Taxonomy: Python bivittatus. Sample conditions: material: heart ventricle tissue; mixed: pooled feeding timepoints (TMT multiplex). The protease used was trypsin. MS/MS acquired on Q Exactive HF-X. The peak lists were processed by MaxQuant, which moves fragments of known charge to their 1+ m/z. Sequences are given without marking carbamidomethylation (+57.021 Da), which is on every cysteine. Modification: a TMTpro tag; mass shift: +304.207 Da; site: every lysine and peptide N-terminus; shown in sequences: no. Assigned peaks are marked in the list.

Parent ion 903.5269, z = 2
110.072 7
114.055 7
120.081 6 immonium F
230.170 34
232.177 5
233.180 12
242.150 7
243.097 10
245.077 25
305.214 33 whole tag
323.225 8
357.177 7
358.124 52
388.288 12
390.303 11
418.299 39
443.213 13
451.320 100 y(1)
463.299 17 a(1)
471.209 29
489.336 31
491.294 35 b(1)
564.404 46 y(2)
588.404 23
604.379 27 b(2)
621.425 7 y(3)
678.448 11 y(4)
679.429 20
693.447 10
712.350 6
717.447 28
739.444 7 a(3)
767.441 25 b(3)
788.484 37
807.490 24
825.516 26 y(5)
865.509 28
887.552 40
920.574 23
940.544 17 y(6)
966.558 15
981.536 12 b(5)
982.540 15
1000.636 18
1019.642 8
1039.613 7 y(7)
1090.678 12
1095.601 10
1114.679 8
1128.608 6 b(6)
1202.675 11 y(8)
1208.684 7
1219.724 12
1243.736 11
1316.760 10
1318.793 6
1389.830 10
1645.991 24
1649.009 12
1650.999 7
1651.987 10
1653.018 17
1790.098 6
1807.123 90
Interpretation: WLYVDFGGIK
Estimated probability: 0.99
Modified residues: only the fixed ones | Molecular formula: C76[13C]14H134N14[15N]4O20 | Cleavages seen: 9 of 9 | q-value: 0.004 | From protein: Calcium-binding mitochondrial carrier protein Aralar1 (SLC25A12, A0A9F2QY69)